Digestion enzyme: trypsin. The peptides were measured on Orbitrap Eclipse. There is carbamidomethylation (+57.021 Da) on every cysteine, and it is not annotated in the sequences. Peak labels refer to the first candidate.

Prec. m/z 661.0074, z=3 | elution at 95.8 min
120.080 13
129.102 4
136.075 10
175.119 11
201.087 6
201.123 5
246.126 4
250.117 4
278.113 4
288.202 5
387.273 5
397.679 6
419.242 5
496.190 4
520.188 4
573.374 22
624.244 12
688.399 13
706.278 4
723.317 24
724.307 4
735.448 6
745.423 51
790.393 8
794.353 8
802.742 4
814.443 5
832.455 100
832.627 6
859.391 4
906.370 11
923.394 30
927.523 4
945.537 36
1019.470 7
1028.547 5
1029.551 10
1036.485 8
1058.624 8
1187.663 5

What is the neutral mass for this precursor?
1980.000 Da = 3 × (m/z − 1.00728).

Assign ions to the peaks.
175.119 (y1), 288.202 (y2), 387.273 (y3), 573.374 (y5), 688.399 (y6), 745.423 (y7), 832.455 (y8), 945.537 (y9), 1058.624 (y10), 1187.663 (y11), 278.113 (b2), 496.190 (b4), 624.244 (b5), 723.317 (b6), 794.353 (b7), 923.394 (b8), 1036.485 (b9), 814.443 (y8-H2O), 927.523 (y9-H2O), 859.391 (b8-CH4SO), 906.370 (b8-NH3), 250.117 (a2), 201.087 (AE internal), 201.123 (LS internal), 136.075 (immonium Y)

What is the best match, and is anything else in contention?
1. NYM[Oxidation]AQVAEILSGDSVVLR (confidence 99%)